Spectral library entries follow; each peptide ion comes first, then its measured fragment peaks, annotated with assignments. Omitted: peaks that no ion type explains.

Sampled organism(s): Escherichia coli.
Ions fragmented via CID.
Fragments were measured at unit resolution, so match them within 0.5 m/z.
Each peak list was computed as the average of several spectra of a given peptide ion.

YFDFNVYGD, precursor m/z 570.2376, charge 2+
191.20=73[y2+] 354.10=601[y3+] 425.90=68[b3+]
453.10=97[y4+] 687.10=134[b5+] 697.30=32[y6-NH3+]
769.20=174[b6-NH3+] 786.10=999[b6+] 932.20=120[b7-NH3+]
949.30=255[b7+] 950.20=67[b7+ isotope]
ID confidence: 0.98

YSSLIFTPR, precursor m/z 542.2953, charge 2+
223.20=81[a2+] 251.20=116[b2+] 272.20=128[y2+]
320.20=118[b3-H2O+] 373.30=386[y3+] 374.40=78[y3+ isotope]
408.40=999[y7-H2O++] 433.20=254[b4-H2O+] 451.20=140[b4+]
520.30=813[y4+] 521.20=83[y4+ isotope] 546.30=204[b5-H2O+]
564.30=334[b5+] 565.20=70[b5+ isotope] 633.40=854[y5+]
634.40=294[y5+ isotope] 693.30=113[b6-H2O+] 711.30=159[b6+]
746.50=175[y6+] 812.50=56[b7+] 833.50=450[y7+]
834.50=168[y7+ isotope] 920.60=63[y8+]
ID confidence: 0.99

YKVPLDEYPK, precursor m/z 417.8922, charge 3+
244.20=121[y2+] 292.20=84[b2+] 301.20=190[b5++]
326.30=144[y5++] 358.70=342[b6++] 389.30=86[y3-H2O+]
391.30=125[b3+] 431.30=97[y7++] 471.20=94[b4-NH3+]
480.70=328[y8++] 488.30=333[b4+] 518.30=75[y4-H2O+]
536.10=349[y4+ or y9-H2O++] 553.50=74[b9++] 601.40=199[b5+]
651.30=999[y5+] 652.20=176[y5+ isotope] 764.40=48[y6+]
ID confidence: 0.99